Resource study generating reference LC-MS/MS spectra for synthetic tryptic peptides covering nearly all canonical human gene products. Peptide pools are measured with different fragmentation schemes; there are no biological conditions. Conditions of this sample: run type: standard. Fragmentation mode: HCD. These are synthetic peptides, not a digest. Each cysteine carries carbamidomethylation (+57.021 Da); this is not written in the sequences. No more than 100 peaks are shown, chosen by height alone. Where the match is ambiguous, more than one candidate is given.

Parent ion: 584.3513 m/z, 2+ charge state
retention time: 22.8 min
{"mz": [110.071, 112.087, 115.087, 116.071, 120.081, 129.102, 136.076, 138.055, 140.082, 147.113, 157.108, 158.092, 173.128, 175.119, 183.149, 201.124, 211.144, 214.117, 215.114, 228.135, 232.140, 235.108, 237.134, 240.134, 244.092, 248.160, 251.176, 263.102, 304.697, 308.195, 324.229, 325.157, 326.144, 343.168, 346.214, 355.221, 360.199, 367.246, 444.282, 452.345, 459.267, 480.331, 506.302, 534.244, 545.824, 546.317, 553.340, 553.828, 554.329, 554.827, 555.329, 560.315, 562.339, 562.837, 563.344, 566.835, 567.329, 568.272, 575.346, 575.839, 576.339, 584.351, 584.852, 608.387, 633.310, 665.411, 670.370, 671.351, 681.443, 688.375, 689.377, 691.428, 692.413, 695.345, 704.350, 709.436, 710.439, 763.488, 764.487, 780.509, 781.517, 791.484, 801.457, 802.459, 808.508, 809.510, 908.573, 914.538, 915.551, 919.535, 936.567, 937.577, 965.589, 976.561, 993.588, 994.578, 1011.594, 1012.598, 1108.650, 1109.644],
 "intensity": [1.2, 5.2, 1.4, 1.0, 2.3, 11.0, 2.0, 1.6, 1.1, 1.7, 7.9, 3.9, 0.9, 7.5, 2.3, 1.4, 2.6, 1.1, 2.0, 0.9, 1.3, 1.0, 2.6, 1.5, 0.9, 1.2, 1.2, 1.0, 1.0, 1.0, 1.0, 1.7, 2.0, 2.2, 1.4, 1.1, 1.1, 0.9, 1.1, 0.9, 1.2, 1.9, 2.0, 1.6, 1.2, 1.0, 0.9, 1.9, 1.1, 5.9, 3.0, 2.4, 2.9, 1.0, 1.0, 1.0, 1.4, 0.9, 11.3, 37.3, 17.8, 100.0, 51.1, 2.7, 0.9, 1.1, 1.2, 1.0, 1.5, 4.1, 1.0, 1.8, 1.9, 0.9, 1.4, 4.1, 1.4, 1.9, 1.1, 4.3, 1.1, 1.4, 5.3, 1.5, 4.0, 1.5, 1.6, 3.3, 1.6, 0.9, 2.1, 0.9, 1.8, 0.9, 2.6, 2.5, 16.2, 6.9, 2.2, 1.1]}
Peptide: RPLIQTVQGR (almost certain)
Calculated mass: 1166.6884 Da; Matched intensity: 82%; Residues the ladder does not order: none
Interpreted peaks: R-NH3 immonium = 112.087, y(1)-H2O+ = 157.108, y(1)-NH3+ = 158.092, internal-TV-CO = 173.128, y(1)+ = 175.119, internal-PL-CO = 183.149, internal-TV = 201.124, internal-PL = 211.144, y(2)-NH3+ = 215.114, internal-VQ = 228.135, y(2)+ = 232.140, b(2)-NH3+ = 237.134, b(5)++ = 304.697, internal-PLI = 324.229, y(3)-NH3+ = 343.168, b(6)-H2O++ = 346.214, b(6)++ = 355.221, y(3)+ = 360.199, b(3)+ = 367.246, y(4)+ = 459.267, b(4)+ = 480.331, y(9)++ = 506.302, y(5)+ = 560.315, p-H2O++ = 575.346, p-NH3++ = 575.839, p-NH3++ isotope = 576.339, p++ = 584.351, p++ isotope = 584.852, b(5)+ = 608.387, y(6)-H2O+ = 670.370, y(6)-NH3+ = 671.351, a(6)+ = 681.443, y(6)+ = 688.375, y(6)+ isotope = 689.377, b(6)-H2O+ = 691.428, b(6)-NH3+ = 692.413, b(6)+ = 709.436, b(6)+ isotope = 710.439, a(7)+ = 780.509, a(7)+ isotope = 781.517, b(7)-NH3+ = 791.484, y(7)+ = 801.457, y(7)+ isotope = 802.459, b(7)+ = 808.508, b(7)+ isotope = 809.510, a(8)+ = 908.573, y(8)+ = 914.538, b(8)-NH3+ = 919.535, b(8)+ = 936.567, b(8)+ isotope = 937.577, a(9)+ = 965.589, b(9)-NH3+ = 976.561, b(9)+ = 993.588, y(9)-NH3+ = 994.578, y(9)+ = 1011.594, y(9)+ isotope = 1012.598